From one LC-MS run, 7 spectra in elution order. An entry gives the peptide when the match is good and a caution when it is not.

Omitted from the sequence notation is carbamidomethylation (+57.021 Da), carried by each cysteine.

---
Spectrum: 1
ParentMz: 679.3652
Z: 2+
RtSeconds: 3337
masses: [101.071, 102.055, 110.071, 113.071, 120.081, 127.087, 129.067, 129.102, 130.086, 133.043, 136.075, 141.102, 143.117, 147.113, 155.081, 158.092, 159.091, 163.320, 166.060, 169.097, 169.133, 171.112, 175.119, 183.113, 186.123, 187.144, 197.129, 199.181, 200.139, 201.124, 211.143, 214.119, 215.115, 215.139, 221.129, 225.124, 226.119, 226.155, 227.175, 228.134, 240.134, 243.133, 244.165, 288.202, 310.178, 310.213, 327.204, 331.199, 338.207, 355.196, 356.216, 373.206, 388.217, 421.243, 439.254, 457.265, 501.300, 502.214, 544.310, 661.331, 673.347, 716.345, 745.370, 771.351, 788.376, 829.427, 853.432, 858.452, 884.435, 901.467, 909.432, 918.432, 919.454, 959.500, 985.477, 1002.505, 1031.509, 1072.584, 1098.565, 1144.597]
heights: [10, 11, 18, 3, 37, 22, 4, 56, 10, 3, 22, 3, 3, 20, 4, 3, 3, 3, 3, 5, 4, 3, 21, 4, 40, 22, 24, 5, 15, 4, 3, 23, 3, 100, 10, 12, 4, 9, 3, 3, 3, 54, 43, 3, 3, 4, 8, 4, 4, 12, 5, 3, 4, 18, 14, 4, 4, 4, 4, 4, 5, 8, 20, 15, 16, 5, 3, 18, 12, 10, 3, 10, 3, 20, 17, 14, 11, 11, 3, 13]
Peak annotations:
| m/z | ion |
|---|---|
| 147.113 | y1 +K |
| 244.165 | y2 +P |
| 373.206 | y3 +E |
| 544.310 | y4 +K(+43.01) |
| 673.347 | y5 +E |
| 788.376 | y6 +D |
| 901.467 | y7 +L |
| 1002.505 | y8 +T |
| 243.133 | b2 +EL |
| 356.216 | b3 +L |
| 457.265 | b4 +T |
| 129.102 | y1-H2O |
| 130.086 | y1-NH3 |
| 226.155 | y2-H2O |
| 355.196 | y3-H2O |
| 771.351 | y6-NH3 |
| 884.435 | y7-NH3 |
| 985.477 | y8-NH3 |
| 1098.565 | y9-NH3 |
| 225.124 | b2-H2O |
| 338.207 | b3-H2O |
| 439.254 | b4-H2O |
| 102.055 | a1 |
| 215.139 | a2 |
Candidate sequences:
  ELLTLDEK(+43.01)EPK (0.90)
PTMs: carbamylation on K8
Error: +1.6 ppm

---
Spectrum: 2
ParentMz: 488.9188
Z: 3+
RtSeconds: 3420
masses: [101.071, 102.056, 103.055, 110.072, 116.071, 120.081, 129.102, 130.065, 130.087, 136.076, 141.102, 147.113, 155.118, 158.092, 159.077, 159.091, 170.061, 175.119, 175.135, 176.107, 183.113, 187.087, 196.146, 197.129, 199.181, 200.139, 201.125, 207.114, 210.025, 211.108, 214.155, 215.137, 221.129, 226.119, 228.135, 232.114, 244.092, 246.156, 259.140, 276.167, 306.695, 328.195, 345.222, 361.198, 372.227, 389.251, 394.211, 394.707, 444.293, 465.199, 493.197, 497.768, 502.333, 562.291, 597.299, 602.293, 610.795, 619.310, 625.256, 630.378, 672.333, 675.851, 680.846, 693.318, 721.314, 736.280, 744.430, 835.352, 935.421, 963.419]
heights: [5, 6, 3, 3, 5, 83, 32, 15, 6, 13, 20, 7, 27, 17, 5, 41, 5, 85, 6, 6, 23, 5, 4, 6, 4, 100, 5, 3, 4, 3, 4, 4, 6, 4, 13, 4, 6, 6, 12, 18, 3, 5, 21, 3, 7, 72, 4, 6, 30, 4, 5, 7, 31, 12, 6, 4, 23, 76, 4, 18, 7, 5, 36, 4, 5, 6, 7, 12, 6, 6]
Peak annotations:
| m/z | ion |
|---|---|
| 175.119 | y1 +R |
| 276.167 | y2 +T |
| 389.251 | y3 +L |
| 502.333 | y4 +I |
| 744.430 | y6 +NQ |
| 497.768 | y8(2+) +VE(+21.98) |
| 562.291 | y9(2+) +E |
| 619.310 | y10(2+) +N |
| 675.851 | y11(2+) +I |
| 228.135 | b2 +NI |
| 721.314 | b6 |
| 835.352 | b7 +N |
| 963.419 | b8 +Q |
| 158.092 | y1-NH3 |
| 259.140 | y2-NH3 |
| 372.227 | y3-NH3 |
| 306.695 | y5-H2O(2+) |
| 610.795 | y10-NH3(2+) |
| 211.108 | b2-NH3 |
| 200.139 | a2 |
| 693.318 | a6 |
| 935.421 | a8 |
| 197.129 | int. LT-H2O |
| 215.137 | int. LT |
| 244.092 | int. NE |
| 101.071 | immonium Q |
| 102.056 | immonium E |
Candidate sequences:
  NINEVENQILTR with a sodium ion in place of a proton (+21.982 Da) (unlocalised) (0.90)

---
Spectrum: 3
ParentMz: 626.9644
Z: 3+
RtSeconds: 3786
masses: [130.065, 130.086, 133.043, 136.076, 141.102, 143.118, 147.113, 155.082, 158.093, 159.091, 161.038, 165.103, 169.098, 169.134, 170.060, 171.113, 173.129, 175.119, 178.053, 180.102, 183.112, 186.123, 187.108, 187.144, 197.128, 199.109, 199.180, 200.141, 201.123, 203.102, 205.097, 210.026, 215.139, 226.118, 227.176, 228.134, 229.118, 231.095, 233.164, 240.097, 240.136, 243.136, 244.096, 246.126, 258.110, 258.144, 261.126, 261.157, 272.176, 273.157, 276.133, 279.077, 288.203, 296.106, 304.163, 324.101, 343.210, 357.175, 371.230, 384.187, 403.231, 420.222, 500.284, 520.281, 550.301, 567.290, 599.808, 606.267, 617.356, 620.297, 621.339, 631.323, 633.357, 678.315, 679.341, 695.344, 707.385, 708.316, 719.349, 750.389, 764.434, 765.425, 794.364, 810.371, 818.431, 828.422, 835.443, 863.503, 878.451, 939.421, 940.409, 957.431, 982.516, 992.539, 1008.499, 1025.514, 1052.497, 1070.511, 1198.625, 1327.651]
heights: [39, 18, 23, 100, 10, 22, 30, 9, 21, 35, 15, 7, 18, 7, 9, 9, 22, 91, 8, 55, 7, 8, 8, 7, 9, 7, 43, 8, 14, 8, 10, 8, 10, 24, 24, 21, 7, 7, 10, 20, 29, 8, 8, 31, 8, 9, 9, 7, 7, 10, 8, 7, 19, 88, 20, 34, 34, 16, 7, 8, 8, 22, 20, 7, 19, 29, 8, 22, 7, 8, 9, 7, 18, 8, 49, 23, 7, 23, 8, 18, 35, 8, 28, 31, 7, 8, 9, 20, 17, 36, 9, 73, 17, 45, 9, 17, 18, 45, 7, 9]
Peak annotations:
| m/z | ion |
|---|---|
| 175.119 | y1 +R |
| 304.163 | y2 +E |
| 403.231 | y3 +V |
| 550.301 | y4 +F |
| 679.341 | y5 +E |
| 794.364 | y6 +D |
| 957.431 | y7 +Y |
| 1070.511 | y8 +I |
| 1198.625 | y9 +K |
| 599.808 | y9(2+) |
| 1327.651 | y10 +E |
| 324.101 | b2 +CY |
| 158.093 | y1-NH3 |
| 939.421 | y7-H2O |
| 940.409 | y7-NH3 |
| 1052.497 | y8-H2O |
| 719.349 | y11-H2O(2+) |
| 133.043 | a1 |
| 296.106 | a2 |
| 357.175 | int. VQE |
| 371.230 | int. EKI |
| 136.076 | immonium Y |
Candidate sequences:
  CYVQEKIYDEFVER at M+1 (0.99)
PTMs: only the fixed ones

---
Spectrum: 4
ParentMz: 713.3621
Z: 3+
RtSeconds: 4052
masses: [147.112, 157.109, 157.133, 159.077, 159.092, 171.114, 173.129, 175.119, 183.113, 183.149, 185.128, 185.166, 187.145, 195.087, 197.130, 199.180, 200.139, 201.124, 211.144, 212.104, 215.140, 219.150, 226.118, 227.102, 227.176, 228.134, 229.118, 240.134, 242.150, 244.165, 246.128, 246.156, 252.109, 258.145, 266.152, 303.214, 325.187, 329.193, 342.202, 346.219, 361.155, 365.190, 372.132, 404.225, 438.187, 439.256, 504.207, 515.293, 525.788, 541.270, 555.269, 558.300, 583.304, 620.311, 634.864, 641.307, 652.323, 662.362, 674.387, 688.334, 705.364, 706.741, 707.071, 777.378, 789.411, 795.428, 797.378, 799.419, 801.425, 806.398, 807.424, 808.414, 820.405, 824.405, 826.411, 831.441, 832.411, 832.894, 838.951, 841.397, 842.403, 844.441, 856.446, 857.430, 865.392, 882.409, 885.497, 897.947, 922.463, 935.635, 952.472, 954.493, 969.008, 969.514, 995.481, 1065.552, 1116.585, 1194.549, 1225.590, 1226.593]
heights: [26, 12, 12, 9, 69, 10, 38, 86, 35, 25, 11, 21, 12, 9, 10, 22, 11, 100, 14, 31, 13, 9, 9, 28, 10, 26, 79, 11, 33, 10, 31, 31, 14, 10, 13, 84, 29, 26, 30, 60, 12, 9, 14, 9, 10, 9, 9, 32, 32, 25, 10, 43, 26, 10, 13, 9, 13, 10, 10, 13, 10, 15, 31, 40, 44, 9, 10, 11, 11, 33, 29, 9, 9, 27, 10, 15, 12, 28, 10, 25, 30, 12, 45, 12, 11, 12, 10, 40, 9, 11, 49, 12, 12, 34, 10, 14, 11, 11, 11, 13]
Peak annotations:
| m/z | ion |
|---|---|
| 175.119 | y1 +R |
| 404.225 | y6(2+) |
| 922.463 | y7 +D |
| 525.788 | y8(2+) +K |
| 583.304 | y9(2+) +D |
| 777.378 | y12(2+) +CLD |
| 841.397 | y13(2+) +Q |
| 897.947 | y14(2+) +L |
| 954.493 | y15(2+) +I |
| 229.118 | b2 +DL |
| 342.202 | b3 +I |
| 856.446 | b7 |
| 157.109 | y1-H2O |
| 832.411 | y13-H2O(2+) |
| 832.894 | y13-NH3(2+) |
| 201.124 | a2 |
Candidate sequences:
  DLILQCLDDKDESIRFR at M+2 (0.99)
PTMs: only the fixed ones

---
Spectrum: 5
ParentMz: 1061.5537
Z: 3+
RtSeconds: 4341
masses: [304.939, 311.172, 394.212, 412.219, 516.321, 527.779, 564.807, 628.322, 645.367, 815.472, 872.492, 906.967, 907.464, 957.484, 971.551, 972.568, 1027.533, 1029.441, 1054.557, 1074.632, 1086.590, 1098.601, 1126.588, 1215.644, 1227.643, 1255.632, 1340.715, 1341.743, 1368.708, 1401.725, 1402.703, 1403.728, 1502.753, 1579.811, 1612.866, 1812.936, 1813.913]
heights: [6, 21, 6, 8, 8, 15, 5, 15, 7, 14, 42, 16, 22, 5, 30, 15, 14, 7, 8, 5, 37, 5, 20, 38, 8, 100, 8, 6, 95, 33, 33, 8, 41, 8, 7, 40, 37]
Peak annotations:
| m/z | ion |
|---|---|
| 516.321 | y4 |
| 645.367 | y5 +E |
| 815.472 | y7 +GL |
| 872.492 | y8 +G |
| 971.551 | y9 +V |
| 1086.590 | y10 +D |
| 1215.644 | y11 +E |
| 1401.725 | y12 +W |
| 1502.753 | y13 +T |
| 1812.936 | y16 +PNV |
| 906.967 | y16(2+) |
| 1027.533 | b10 |
| 1126.588 | b11 +V |
| 1255.632 | b12 +E |
| 628.322 | b12(2+) |
| 1368.708 | b13 +I |
| 1579.811 | b15 +PN |
| 1227.643 | a12 |
| 1340.715 | a13 |
| 311.172 | int. PNV |
| 412.219 | int. PNVT |
| 907.464 | y16(2+) M+1 |
Candidate sequences:
  SNPSALRETAVEIPNVTWEDVGGLENVKR at M+2 (0.99)
PTMs: none

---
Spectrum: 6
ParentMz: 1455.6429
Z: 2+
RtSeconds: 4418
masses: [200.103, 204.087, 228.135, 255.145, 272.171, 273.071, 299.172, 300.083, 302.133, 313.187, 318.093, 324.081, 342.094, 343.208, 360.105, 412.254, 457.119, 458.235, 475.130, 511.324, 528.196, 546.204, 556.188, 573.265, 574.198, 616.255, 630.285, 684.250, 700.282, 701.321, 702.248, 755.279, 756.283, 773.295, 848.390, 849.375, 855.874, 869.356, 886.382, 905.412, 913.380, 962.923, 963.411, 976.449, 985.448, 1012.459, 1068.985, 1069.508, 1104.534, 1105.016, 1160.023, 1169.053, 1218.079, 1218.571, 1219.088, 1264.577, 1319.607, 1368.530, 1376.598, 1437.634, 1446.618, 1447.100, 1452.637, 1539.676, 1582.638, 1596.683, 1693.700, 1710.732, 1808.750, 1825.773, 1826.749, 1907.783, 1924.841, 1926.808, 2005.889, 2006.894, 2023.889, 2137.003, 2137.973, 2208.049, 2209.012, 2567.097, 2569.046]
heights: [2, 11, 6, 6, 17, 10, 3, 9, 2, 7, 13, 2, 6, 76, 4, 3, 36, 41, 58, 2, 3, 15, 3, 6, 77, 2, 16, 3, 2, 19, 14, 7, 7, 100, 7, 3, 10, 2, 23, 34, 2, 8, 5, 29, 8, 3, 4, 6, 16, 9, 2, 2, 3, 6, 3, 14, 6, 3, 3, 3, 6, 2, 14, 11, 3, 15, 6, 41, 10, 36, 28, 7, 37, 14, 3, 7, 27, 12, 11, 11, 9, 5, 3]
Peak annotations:
| m/z | ion |
|---|---|
| 272.171 | y2 +PR |
| 343.208 | y3 +A |
| 458.235 | y4 +D |
| 573.265 | y5 +D |
| 630.285 | y6 +G |
| 701.321 | y7 +A |
| 848.390 | y8 +F |
| 905.412 | y9 +G |
| 976.449 | y10 +A |
| 1104.534 | y11 +K |
| 1264.577 | y12 +C |
| 1452.637 | y14 +GM |
| 1539.676 | y15 +S |
| 1596.683 | y16 +G |
| 1710.732 | y17 +N |
| 855.874 | y17(2+) |
| 1825.773 | y18 +D |
| 913.380 | y18(2+) |
| 1924.841 | y19 +V |
| 962.923 | y19(2+) |
| 2023.889 | y20 +V |
| 1012.459 | y20(2+) |
| 2137.003 | y21 +I |
| 1068.985 | y21(2+) |
| 318.093 | b3 +DDS |
| 2005.889 | b19 |
| 255.145 | y2-NH3 |
| 1693.700 | y17-NH3 |
| 1808.750 | y18-NH3 |
| 1907.783 | y19-NH3 |
| 2006.894 | y20-NH3 |
| 300.083 | b3-H2O |
| 756.283 | b7-H2O |
| 869.356 | b8-H2O |
| 1446.618 | p-H2O(2+) |
| 1447.100 | p-NH3(2+) |
Candidate sequences:
  DDSDFPPIVVDNGSGMCKAGFAGDDAPR (0.75)
  something unlisted (0.25)

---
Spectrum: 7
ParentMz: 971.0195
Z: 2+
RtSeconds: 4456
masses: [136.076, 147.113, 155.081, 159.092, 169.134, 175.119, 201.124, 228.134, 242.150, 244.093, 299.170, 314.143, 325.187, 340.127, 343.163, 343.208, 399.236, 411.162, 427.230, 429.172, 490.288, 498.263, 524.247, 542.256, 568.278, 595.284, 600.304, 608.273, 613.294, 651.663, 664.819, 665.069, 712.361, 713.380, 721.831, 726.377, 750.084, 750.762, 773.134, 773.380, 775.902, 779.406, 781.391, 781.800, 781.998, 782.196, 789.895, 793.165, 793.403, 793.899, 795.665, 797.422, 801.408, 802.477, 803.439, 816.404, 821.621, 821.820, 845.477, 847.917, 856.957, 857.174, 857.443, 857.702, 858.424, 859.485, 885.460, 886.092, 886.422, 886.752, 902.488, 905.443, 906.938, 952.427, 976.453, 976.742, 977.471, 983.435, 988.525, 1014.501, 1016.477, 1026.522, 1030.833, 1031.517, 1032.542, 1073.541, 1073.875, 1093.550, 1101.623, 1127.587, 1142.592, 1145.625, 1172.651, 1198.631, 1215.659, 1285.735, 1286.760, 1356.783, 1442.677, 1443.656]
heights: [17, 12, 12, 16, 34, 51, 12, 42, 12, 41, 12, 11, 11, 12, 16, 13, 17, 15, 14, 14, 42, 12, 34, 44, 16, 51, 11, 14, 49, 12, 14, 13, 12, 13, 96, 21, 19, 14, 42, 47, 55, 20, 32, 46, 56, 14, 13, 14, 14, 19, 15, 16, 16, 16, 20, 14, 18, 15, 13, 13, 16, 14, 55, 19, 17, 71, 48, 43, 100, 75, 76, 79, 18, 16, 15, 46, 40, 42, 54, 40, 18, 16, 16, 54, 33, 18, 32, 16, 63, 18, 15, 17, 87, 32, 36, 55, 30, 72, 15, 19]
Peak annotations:
| m/z | ion |
|---|---|
| 147.113 | y1 +K |
| 490.288 | y4 +TEI |
| 845.477 | y7 +PSK(+43.01) |
| 902.488 | y8 +G |
| 1215.659 | y11 +AIE |
| 244.093 | b3 +DAG |
| 429.172 | b6 +AGG |
| 542.256 | b7 +L |
| 613.294 | b8 +A |
| 726.377 | b9 +L |
| 797.422 | b10 +A |
| 885.460 | y8-NH3 |
| 1014.501 | y9-NH3 |
| 1127.587 | y10-NH3 |
| 1198.631 | y11-NH3 |
| 411.162 | b6-H2O |
| 524.247 | b7-H2O |
| 595.284 | b8-H2O |
| 779.406 | b10-H2O |
| 228.134 | int. GGL |
| 242.150 | int. GLA |
| 299.170 | int. AGGL |
Candidate sequences:
  DAGAGGLALAIEGPSK(+43.01)TEIK (0.75)
  something unlisted (0.25)

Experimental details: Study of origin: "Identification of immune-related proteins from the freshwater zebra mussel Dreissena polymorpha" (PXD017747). Sample source (organism): Dreissena polymorpha. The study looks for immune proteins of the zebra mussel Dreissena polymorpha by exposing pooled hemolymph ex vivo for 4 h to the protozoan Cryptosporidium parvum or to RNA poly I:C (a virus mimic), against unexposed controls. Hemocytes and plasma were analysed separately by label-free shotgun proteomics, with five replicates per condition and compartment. Digest: trypsin. Instrument of acquisition: Q Exactive HF.